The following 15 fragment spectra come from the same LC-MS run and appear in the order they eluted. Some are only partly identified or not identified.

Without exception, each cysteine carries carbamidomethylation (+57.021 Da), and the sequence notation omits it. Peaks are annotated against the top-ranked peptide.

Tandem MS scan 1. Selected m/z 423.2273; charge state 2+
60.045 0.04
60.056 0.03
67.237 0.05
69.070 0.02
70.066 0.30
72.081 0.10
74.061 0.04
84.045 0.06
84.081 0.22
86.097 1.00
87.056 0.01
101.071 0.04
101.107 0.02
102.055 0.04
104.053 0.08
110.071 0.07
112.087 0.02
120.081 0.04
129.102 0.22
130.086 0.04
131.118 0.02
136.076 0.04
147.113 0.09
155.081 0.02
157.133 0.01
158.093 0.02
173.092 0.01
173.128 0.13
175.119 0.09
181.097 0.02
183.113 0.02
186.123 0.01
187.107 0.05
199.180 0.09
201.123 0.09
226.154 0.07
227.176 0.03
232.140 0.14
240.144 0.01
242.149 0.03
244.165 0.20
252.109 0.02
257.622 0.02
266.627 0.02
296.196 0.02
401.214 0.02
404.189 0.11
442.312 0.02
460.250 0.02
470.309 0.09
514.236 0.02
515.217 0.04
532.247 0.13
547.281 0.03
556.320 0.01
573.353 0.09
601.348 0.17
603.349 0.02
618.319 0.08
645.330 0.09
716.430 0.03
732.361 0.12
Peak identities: y1 = 175.12, y2 = 232.14, y4 = 404.19, y5 = 532.25, y5²⁺ = 266.63, y6 = 645.33, y7 = 732.36, b2 = 201.12, y1-NH3 = 158.09, y5-H2O = 514.24, y5-NH3 = 515.22, y5-H2O²⁺ = 257.62, b2-H2O = 183.11, b3-H2O = 296.20, a2 = 173.13, internal IQ = 242.15, Imm-S = 60.05, Imm-Q-NH3 = 84.05, Imm-L/I = 86.10, Imm-Q = 101.07, Imm-R-NH3 = 112.09
Best hit: ISIQGDGR
Conf.: 0.99
Lower-ranked matches: none
Matched intensity: 47%
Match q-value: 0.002

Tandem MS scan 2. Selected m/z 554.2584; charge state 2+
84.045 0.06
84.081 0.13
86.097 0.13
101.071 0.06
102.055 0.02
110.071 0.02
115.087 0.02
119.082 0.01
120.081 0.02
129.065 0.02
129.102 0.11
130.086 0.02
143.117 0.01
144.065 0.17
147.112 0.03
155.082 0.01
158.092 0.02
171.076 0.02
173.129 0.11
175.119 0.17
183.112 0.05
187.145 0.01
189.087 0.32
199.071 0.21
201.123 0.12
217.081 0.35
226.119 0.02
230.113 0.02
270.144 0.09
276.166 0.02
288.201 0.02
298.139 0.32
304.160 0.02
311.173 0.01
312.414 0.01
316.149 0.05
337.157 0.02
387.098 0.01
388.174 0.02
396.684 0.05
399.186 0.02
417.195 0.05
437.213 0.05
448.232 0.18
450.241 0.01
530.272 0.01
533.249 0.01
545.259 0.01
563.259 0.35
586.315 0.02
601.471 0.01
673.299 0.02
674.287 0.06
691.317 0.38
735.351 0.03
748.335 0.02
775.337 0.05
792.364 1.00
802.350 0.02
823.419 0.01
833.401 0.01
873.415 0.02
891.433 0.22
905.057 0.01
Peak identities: y1 = 175.12, y2 = 288.20, y3 = 448.23, y4 = 563.26, y5 = 691.32, y6 = 792.36, y6²⁺ = 396.68, y7 = 891.43, b2 = 217.08, b3 = 316.15, b4 = 417.20, b5 = 545.26, y1-NH3 = 158.09, y5-NH3 = 674.29, y5-H2O²⁺ = 337.16, y6-NH3 = 775.34, y6-NH3²⁺ = 388.17, y7-H2O = 873.42, y7-H2O²⁺ = 437.21, b2-H2O = 199.07, b3-H2O = 298.14, b4-H2O = 399.19, a2 = 189.09, internal TV-CO = 173.13, internal TV-H2O = 183.11, internal TV = 201.12, internal TQ = 230.11, Imm-Q-NH3 = 84.05, Imm-L/I = 86.10, Imm-Q = 101.07
Best hit: DTVTQDCLR
Conf.: 0.99
Lower-ranked matches: none
Matched intensity: 82%
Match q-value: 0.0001

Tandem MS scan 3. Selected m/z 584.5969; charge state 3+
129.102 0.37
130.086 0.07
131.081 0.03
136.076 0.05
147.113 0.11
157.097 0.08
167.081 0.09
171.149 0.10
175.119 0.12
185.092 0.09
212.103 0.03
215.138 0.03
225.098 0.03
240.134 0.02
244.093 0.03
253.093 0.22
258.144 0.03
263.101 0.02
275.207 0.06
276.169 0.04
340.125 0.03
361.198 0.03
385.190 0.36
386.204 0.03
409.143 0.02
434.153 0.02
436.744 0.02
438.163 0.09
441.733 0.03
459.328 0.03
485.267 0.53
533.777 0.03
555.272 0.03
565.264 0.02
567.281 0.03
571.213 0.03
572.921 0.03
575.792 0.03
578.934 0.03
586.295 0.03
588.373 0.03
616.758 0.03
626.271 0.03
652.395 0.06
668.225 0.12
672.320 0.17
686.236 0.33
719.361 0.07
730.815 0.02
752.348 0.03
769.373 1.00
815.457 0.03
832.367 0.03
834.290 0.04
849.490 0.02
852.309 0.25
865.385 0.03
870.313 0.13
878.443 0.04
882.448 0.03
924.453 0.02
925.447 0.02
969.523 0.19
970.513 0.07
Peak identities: y1 = 175.12, y2 = 361.20, y5 = 672.32, y6 = 769.37, y6²⁺ = 385.19, y7 = 882.45, y7²⁺ = 441.73, y9²⁺ = 533.78, b2 = 253.09, b3 = 340.13, b6 = 571.21, b7 = 686.24, b9 = 870.31, y4-H2O = 567.28, y6-NH3 = 752.35, b4-H2O = 409.14, b7-H2O = 668.23, b9-H2O = 852.31, a2 = 225.10, internal PS-CO = 157.10, internal PS-H2O = 167.08, internal PS = 185.09
Best hit: DHSSGSDPSLPSSHWR
Conf.: 0.99
Lower-ranked matches: none
Matched intensity: 55%
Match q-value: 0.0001

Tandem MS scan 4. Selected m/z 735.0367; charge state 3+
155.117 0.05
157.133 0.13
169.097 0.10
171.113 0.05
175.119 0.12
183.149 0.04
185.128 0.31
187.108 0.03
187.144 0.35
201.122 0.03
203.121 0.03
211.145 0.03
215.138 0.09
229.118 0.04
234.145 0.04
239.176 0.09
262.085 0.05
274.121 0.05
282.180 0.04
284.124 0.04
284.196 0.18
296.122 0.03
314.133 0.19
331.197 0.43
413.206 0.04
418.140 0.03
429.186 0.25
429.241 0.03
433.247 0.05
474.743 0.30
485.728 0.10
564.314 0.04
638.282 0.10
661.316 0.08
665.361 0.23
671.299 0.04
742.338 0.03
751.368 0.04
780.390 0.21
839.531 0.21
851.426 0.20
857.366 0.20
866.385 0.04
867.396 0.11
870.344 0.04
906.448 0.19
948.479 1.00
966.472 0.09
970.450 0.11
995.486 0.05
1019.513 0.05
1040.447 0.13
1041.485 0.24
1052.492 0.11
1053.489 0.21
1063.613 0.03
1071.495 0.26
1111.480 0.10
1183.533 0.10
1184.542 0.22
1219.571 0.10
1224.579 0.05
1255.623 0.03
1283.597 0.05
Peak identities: y1 = 175.12, y4 = 564.31, y5 = 665.36, y6 = 780.39, y7 = 851.43, y8 = 948.48, y8²⁺ = 474.74, y9 = 1019.51, b2 = 215.14, b11 = 1071.50, b13 = 1255.62, b11-H2O = 1053.49, a2 = 187.14, a3 = 284.20, internal LA-CO = 157.13, internal AP = 169.10, internal LP-CO = 183.15, internal LA = 185.13, internal DL-CO = 201.12, internal LP = 211.15, internal DL = 229.12, internal LAP = 282.18, internal PAD = 284.12
Best hit: TLPGSKDADADLAPADTFLER
Conf.: 0.90
Lower-ranked matches: none
Matched intensity: 50%
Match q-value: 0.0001

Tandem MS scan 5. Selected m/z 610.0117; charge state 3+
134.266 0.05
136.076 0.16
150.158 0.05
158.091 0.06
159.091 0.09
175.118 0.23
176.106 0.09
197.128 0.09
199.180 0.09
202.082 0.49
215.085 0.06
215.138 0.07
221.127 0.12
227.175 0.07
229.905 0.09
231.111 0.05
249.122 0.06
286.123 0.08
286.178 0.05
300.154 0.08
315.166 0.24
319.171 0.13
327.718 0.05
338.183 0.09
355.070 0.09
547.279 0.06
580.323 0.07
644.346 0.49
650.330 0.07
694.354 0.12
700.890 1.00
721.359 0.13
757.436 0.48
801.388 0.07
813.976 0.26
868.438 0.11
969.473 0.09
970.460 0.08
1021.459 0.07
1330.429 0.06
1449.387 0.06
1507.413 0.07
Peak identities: y1 = 175.12, y11²⁺ = 580.32, y12²⁺ = 644.35, y13²⁺ = 700.89, y14²⁺ = 757.44, y15²⁺ = 813.98, b2 = 202.08, b3 = 315.17, y1-NH3 = 158.09, internal LI-CO = 199.18, internal FT-CO = 221.13, internal LI = 227.18, internal FT-H2O = 231.11, internal FT = 249.12
Best hit: SNLILQNIARPAGFTGR
Conf.: 0.90
Lower-ranked matches: none
Matched intensity: 62%
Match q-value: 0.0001
Likely co-fragmented peptide: RAEEETGTFIFLDGSR (3+), giving y3 = 319.17, y5 = 547.28, y6 = 694.35, b9 = 1021.46

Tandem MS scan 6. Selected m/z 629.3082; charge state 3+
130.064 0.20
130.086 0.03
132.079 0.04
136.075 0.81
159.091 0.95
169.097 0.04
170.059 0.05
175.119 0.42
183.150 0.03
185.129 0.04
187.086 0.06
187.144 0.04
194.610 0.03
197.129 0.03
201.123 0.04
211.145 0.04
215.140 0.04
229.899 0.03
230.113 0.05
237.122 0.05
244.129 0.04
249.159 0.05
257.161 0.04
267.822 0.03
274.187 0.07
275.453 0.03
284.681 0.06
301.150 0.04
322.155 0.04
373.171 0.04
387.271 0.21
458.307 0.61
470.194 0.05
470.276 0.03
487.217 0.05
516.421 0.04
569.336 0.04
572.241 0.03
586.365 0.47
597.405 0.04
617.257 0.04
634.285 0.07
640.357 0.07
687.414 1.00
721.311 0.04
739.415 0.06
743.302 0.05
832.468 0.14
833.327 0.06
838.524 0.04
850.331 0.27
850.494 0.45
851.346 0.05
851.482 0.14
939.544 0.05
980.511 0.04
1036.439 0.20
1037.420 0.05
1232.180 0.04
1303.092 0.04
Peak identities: y1 = 175.12, y2 = 274.19, y3 = 387.27, y4 = 458.31, y5 = 586.37, y6 = 687.41, b2 = 244.13, b3 = 373.17, b3²⁺ = 187.09, b4 = 487.22, b5 = 634.29, b6 = 721.31, b8 = 1036.44, y2-NH3 = 257.16, y5-NH3 = 569.34, y7-H2O = 832.47, b5-NH3 = 617.26, b7-NH3 = 833.33, internal AI = 185.13, internal TQ = 230.11, internal TQA = 301.15, Imm-Y = 136.08, Imm-W = 159.09
Best hit: KDENFSEWYTQAIVR
Conf.: 0.99
Lower-ranked matches: none
Matched intensity: 69%
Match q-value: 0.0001

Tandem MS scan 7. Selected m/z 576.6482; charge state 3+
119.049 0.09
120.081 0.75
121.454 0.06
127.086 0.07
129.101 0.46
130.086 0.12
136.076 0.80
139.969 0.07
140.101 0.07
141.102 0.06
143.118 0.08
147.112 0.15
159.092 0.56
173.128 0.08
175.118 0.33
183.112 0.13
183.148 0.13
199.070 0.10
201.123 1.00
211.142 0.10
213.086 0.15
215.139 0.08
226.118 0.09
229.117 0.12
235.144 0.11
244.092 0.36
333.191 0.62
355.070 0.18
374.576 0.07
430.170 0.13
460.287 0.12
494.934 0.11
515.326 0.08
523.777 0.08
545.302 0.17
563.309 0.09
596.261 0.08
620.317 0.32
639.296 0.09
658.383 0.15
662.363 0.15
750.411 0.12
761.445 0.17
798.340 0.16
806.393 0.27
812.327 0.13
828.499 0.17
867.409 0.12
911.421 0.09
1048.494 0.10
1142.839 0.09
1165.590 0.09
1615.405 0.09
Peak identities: y1 = 175.12, y4 = 460.29, y5 = 620.32, y6 = 806.39, y8 = 1048.49, y12²⁺ = 750.41, b2 = 229.12, a2 = 201.12, Imm-W = 159.09
Best hit: DLPLKLNQWCSVVR
Conf.: 0.90
Lower-ranked matches: none
Matched intensity: 29%
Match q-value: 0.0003

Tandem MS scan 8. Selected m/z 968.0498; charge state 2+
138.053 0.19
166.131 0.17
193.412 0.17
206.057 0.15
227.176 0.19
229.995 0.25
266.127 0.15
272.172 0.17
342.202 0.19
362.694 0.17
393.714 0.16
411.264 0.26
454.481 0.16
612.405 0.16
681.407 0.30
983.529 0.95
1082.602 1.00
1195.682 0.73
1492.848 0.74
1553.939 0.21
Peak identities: y2 = 272.17, y7 = 681.41, y10 = 983.53, y11 = 1082.60, y12 = 1195.68, y15 = 1492.85, b2 = 227.18, b3 = 342.20, internal PSLL = 411.26
Best hit: ILDTPSLLVNTSPIGAAPR
Conf.: 0.90
Lower-ranked matches: none
Matched intensity: 70%
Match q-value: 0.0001

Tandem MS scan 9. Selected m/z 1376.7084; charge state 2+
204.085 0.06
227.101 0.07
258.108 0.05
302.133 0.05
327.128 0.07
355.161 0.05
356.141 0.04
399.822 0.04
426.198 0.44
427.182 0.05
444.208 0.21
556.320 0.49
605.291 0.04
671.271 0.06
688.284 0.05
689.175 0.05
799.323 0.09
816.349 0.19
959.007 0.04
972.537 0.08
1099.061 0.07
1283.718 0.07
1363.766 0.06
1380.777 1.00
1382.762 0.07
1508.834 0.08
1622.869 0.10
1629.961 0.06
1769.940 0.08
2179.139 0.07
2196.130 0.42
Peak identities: y5 = 556.32, y9 = 972.54, y12 = 1283.72, y13 = 1380.78, y14 = 1508.83, y15 = 1622.87, y16 = 1769.94, y20 = 2196.13, b3 = 302.13, b5 = 444.21, y13-NH3 = 1363.77, y20-NH3 = 2179.14, b4-H2O = 355.16, b5-H2O = 426.20, internal PE = 227.10, internal DAA = 258.11, internal PEE = 356.14, internal PEEA = 427.18
Best hit: SVDAAIPEEAFNQPPTLTTTLPNGIR
Conf.: 0.90
Lower-ranked matches: none
Matched intensity: 79%
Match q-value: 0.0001

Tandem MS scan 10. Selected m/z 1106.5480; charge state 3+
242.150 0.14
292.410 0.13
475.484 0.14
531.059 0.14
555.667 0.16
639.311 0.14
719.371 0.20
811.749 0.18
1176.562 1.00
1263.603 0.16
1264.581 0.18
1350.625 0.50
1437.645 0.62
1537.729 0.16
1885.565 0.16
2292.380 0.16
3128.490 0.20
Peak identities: y11 = 1176.56, y12 = 1263.60, y13 = 1350.63, y14 = 1437.65
Best hit: VISPDFHPASASLSSLASLSSSPASSDLASLCR
Conf.: 0.60
Lower-ranked matches: none

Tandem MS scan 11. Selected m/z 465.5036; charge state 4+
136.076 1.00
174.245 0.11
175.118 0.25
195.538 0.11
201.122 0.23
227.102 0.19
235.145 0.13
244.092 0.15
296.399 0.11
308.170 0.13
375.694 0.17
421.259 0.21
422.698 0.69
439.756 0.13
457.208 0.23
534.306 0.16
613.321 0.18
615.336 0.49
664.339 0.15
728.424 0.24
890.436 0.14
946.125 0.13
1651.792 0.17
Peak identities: y1 = 175.12, y3 = 421.26, y5 = 615.34, y5²⁺ = 308.17, y6 = 728.42, y9²⁺ = 534.31, b3 = 244.09
Best hit: GADLLHNAPEILGHFVR
Conf.: 0.90
Lower-ranked matches: none
Matched intensity: 30%
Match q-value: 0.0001

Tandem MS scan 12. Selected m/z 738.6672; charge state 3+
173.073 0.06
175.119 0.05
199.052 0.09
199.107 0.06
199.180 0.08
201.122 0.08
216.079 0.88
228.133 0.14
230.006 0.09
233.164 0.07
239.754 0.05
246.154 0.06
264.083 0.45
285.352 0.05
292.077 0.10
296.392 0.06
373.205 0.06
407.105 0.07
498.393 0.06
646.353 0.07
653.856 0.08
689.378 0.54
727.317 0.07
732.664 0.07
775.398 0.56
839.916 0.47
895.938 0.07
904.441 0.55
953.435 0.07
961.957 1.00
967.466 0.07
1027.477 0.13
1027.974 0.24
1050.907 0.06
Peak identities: y1 = 175.12, y6 = 646.35, y11²⁺ = 653.86, y12²⁺ = 689.38, y14²⁺ = 775.40, y15²⁺ = 839.92, y16²⁺ = 904.44, y17²⁺ = 961.96, y18²⁺ = 1027.48, b2 = 292.08, b3 = 407.11, y16-NH3²⁺ = 895.94, y17-NH3²⁺ = 953.44, a2 = 264.08, precursor-H2O³⁺ = 732.66, y18²⁺ 13C = 1027.97
Best hit: CMDEEGDAVREYLTEALGR
Conf.: 0.99
Lower-ranked matches: none
Matched intensity: 68%
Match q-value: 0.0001

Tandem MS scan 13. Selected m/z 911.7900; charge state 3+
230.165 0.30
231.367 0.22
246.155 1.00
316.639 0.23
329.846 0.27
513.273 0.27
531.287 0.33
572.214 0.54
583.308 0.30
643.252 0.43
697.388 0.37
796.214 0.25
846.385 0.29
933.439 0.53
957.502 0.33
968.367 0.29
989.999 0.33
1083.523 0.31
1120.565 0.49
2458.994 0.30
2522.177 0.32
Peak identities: y4 = 531.29, y8 = 957.50, y9 = 1120.57, b5 = 513.27, b7 = 697.39
Best hit: ALAEQLAPSCSALETAYQQAVEQVR
Conf.: 0.60
Lower-ranked matches: none

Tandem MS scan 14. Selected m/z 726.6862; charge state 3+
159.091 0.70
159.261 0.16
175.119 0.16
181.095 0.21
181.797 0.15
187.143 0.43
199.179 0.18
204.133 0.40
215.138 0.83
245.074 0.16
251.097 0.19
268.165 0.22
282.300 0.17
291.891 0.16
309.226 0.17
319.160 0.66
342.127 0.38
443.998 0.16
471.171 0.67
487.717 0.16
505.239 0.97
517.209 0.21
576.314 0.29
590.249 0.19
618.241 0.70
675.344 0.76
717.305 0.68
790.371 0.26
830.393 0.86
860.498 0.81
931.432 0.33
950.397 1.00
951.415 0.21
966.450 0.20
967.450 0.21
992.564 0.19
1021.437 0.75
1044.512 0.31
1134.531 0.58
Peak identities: y2 = 204.13, y3 = 319.16, y4 = 505.24, y6 = 675.34, y7 = 790.37, y8 = 950.40, y9 = 1021.44, y10 = 1134.53, b2 = 215.14, b8 = 931.43, b9 = 1044.51, a2 = 187.14, internal ED = 245.07, internal PED = 342.13, internal PEDE = 471.17, internal PEDEF = 618.24, internal PEDEFV = 717.31, Imm-W = 159.09
Best hit: ITPEDEFVIIACDGIWDGK
Conf.: 0.99
Lower-ranked matches: none
Matched intensity: 67%
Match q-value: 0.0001

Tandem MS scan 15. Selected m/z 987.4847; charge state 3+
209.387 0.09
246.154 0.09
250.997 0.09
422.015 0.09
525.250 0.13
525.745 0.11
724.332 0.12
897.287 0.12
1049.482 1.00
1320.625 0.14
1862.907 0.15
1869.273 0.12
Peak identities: y10 = 1049.48, y10²⁺ = 525.25, y13 = 1320.63, y18 = 1862.91
Best hit: DYFTFTPLLPSVCVGTLPASACMTGVR
Conf.: 0.60
Lower-ranked matches: none

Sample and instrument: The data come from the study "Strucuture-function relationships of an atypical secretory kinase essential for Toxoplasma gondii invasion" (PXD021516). The sample derives from Toxoplasma gondii GT1. Protease for the digest: trypsin. Instrument: Q Exactive Plus.